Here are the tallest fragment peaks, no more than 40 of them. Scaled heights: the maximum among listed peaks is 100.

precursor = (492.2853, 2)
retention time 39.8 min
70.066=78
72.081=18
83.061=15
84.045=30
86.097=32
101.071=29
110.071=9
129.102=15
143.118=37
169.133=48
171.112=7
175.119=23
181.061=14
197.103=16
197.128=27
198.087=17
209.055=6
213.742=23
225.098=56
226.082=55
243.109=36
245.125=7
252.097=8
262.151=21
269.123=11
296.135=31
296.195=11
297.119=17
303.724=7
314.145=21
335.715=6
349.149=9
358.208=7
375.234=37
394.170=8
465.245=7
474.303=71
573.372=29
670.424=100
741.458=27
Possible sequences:
  QNAPVVLSR (0.99)
Modified residues: none
Formula: C42H74N14O13
Monoisotopic mass: 982.5560 Da
Precursor error: +0.1 ppm
Bonds covered: 7 of 8
Neutral mass: 982.556 Da
Stretches of unproven order: Q1-N2
Explained peaks: 70.07: immonium P; 72.08: immonium V; 84.05: immonium Q-NH3; 86.10: immonium L/I; 101.07: a1; 169.13: internal PV-CO; 175.12: y1; 197.13: internal PV; 225.10: b2-H2O; 226.08: b2-NH3; 243.11: b2; 245.13: y2-NH3; 262.15: y2; 296.14: b3-H2O; 296.20: internal PVV; 297.12: b3-NH3; 314.15: b3; 335.72: y6^2; 358.21: y3-NH3; 375.23: y3; 394.17: b4-NH3; 474.30: y4; 573.37: y5; 670.42: y6; 741.46: y7

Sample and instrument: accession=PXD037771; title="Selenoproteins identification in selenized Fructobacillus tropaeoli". organism=Fructobacillus tropaeoli. The sample: strain: CRL 2034; material: cell-free extract; medium: MRSf; time: 24 h growth; extract: size-exclusion chromatography selenium peak fraction, trypsin digest. Proteolysis: trypsin. Fragmentation by HCD; spectra measured on Q Exactive HF.